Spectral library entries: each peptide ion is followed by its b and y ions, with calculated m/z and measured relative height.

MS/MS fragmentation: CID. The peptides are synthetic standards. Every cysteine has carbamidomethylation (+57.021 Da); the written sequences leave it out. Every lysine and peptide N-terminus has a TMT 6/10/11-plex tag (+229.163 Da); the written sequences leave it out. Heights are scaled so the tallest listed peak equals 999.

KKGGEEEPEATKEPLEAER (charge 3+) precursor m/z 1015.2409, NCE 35
375.20 128 y(3)
501.36 42 b(3)++
504.24 42 y(4)
587.43 128 b(1)
594.39 85 b(5)++
600.84 64 y(8)++
617.33 42 y(5)
651.37 64 y(9)++
658.91 213 b(6)++
686.89 234 y(10)++
714.38 617 y(6)
723.43 276 b(7)++
771.96 128 b(8)++
799.93 999 y(12)++
836.48 191 b(9)++
843.42 191 y(7)
864.45 234 y(13)++
872.00 106 b(10)++
922.52 106 b(11)++
928.98 170 y(14)++
944.69 85 b(2)
993.50 319 y(15)++
1001.71 106 b(3)
1050.52 85 y(17)++
1058.73 42 b(4)
1101.15 85 b(12)++
1165.67 680 b(13)++
1187.77 149 b(5)
1200.68 64 y(8)
1214.20 42 b(14)++
1229.15 106 y(18)++
1270.74 85 b(15)++
1301.73 85 y(9)
1316.81 170 b(6)
1335.26 383 b(16)++
1370.78 42 b(17)++
1372.76 85 y(10)
1435.30 446 b(18)++
1445.86 659 b(7)
1598.86 234 y(12)
1671.95 85 b(9)
1727.90 42 y(13)
1742.99 21 b(10)
1856.94 42 y(14)

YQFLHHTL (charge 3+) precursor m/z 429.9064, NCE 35
132.10 51 y(1)
233.15 135 y(2)
254.14 85 y(4)++
310.68 68 y(5)++
370.21 119 y(3)
384.21 85 y(6)++
393.23 169 b(1)
448.24 17 y(7)++
459.76 152 b(5)++
507.27 542 y(4)
521.29 610 b(2)
528.28 626 b(6)++
578.81 999 b(7)++
620.35 135 y(5)
668.36 626 b(3)
767.42 68 y(6)
781.44 102 b(4)
918.50 135 b(5)

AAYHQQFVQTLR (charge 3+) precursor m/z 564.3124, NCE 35
175.12 80 y(1)
288.20 80 y(2)
301.21 60 b(1)
336.69 260 b(4)++
372.24 90 b(2)
382.23 20 y(6)++
389.25 160 y(3)
400.72 879 b(5)++
446.26 20 y(7)++
464.75 999 b(6)++
510.29 50 y(8)++
517.31 460 y(4)
535.31 569 b(3)
538.28 539 b(7)++
578.81 50 y(9)++
587.81 200 b(8)++
616.38 500 y(5)
651.84 150 b(9)++
660.35 30 y(10)++
672.37 869 b(4)
695.86 70 y(11)++
702.37 160 b(10)++
758.91 190 b(11)++
763.45 749 y(6)
800.43 100 b(5)
891.50 599 y(7)
1019.56 100 y(8)

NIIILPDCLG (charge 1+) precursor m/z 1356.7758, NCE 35
457.30 360 b(2)
561.23 50 y(5)
570.38 679 b(3)
674.32 40 y(6)
683.47 939 b(4)
796.55 999 b(5)
893.60 10 b(6)
1008.63 130 b(7)
1168.66 30 b(8)
1281.74 20 b(9)

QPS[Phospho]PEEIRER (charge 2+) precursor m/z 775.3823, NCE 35
304.16 40 y(2)
358.23 999 b(1)
455.28 50 b(2)
460.26 60 y(3)
464.75 20 y(7)++
548.25 270 y(8)++
573.35 140 y(4)
596.77 120 y(9)++
622.28 50 b(3)
623.81 20 b(8)++
688.33 140 b(9)++
702.39 200 y(5)
719.33 60 b(4)
831.43 20 y(6)
848.38 90 b(5)
928.48 579 y(7)
977.42 150 b(6)
1090.50 30 b(7)
1095.48 360 y(8)
1192.54 839 y(9)
1246.60 40 b(8)
1375.65 150 b(9)

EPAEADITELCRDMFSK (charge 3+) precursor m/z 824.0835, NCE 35
359.21 180 b(1)
376.28 80 y(1)
456.27 10 b(2)
463.31 60 y(2)
506.78 10 y(6)++
527.30 20 b(3)
586.79 30 y(7)++
610.38 60 y(3)
643.33 100 y(8)++
656.35 80 b(4)
707.85 30 y(9)++
727.38 30 b(5)
741.42 140 y(4)
758.38 50 y(10)++
807.90 30 b(12)++
842.41 260 b(6)
856.44 80 y(5)
865.42 160 b(13)++
872.43 30 y(12)++
907.95 150 y(13)++
930.94 10 b(14)++
955.49 40 b(7)
972.47 50 y(14)++
1004.47 20 b(15)++
1007.99 40 y(15)++
1012.54 20 y(6)
1047.99 90 b(16)++
1056.54 999 b(8)
1172.58 20 y(7)
1185.58 50 b(9)
1298.67 20 b(10)

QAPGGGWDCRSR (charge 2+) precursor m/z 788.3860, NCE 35
262.15 20 y(2)
358.23 170 b(1)
418.25 20 y(3)
429.27 280 b(2)
497.22 10 y(8)++
526.32 20 b(3)
574.26 30 y(10)++
578.28 719 y(4)
583.34 30 b(4)
609.78 70 y(11)++
640.36 50 b(5)
657.81 50 b(10)++
693.31 70 y(5)
697.38 50 b(6)
701.33 210 b(11)++
879.39 10 y(6)
883.46 40 b(7)
936.41 20 y(7)
998.49 999 b(8)
1050.45 10 y(9)
1147.51 70 y(10)
1158.52 40 b(9)
1218.54 20 y(11)
1314.62 50 b(10)
1401.65 60 b(11)

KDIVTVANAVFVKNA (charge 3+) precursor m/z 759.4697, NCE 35
351.73 186 b(2)++
408.27 53 b(3)++
453.78 13 y(6)++
457.81 107 b(4)++
489.30 13 y(7)++
508.33 186 b(5)++
546.32 27 y(8)++
557.87 280 b(6)++
561.36 240 y(3)
581.84 27 y(9)++
587.43 67 b(1)
593.38 533 b(7)++
631.38 93 y(10)++
650.41 799 b(8)++
660.42 293 y(4)
681.90 80 y(11)++
685.92 999 b(9)++
702.46 133 b(2)
731.43 160 y(12)++
735.46 932 b(10)++
787.98 40 y(13)++
807.49 559 y(5)
808.99 573 b(11)++
815.54 27 b(3)
845.49 40 y(14)++
858.53 266 b(12)++
906.56 240 y(6)
914.61 53 b(4)
977.60 93 y(7)
1015.66 67 b(5)
1037.16 40 b(13)++
1091.64 120 y(8)
1114.72 40 b(6)
1162.68 93 y(9)
1185.76 80 b(7)
1261.75 13 y(10)
1299.80 27 b(8)
1362.79 93 y(11)
1370.84 13 b(9)